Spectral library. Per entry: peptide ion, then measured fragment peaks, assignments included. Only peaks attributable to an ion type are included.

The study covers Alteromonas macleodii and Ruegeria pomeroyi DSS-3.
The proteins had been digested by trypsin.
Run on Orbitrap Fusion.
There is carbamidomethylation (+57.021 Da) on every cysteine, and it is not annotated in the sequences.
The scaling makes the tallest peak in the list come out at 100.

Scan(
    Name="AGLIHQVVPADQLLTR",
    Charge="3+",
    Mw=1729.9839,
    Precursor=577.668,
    mz_array=[158.0921,169.0971,171.1127,175.1189,228.1342,242.1501,244.0921,259.1397,266.1244,276.1662,284.1237,357.1770,365.1920,379.2076,389.2502,412.1819,457.2585,492.2932,502.3341,525.2622,613.3681,620.3501,630.3932,691.4229,719.4189,745.4236,816.4565,818.4846,895.5021,896.4906,913.5090],
    intensity_array=[5,13,5,21,6,6,5,5,11,11,16,4,7,7,23,11,26,12,18,5,9,32,32,9,51,35,28,25,4,5,100],
    ann=["y1-NH3","internal-PA","internal-GL","y1","internal-QV","b3","internal-DQ","y2-NH3","internal-HQ","y2","internal-PAD","internal-DQL","internal-HQV","internal-IHQ","y3","internal-PADQ","y8++","b5","y4","internal-PADQL","y5-NH3","b6","y5","a7","b7","y6","y7","b8","y8-H2O","y8-NH3","y8"]
)
Estimated probability: 99%

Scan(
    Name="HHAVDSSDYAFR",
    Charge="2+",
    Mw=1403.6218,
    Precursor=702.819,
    mz_array=[158.0918,175.1190,247.1300,275.1248,305.1593,308.1716,328.1510,346.1613,423.1999,556.2868,625.2852,625.7820,634.2873,634.7889,845.3771,960.4044,1059.4742,1130.5109,1267.5698],
    intensity_array=[5,25,22,98,10,6,38,8,5,49,5,5,28,35,39,24,40,100,13],
    ann=["y1-NH3","y1","a2","b2","y2-NH3","internal-HAV","b3-H2O","b3","internal-HAVD","y4","y11-H2O++","y11-H2O++ iso1","y11++","y11++ iso1","y7","y8","y9","y10","y11"]
)
Estimated probability: 99%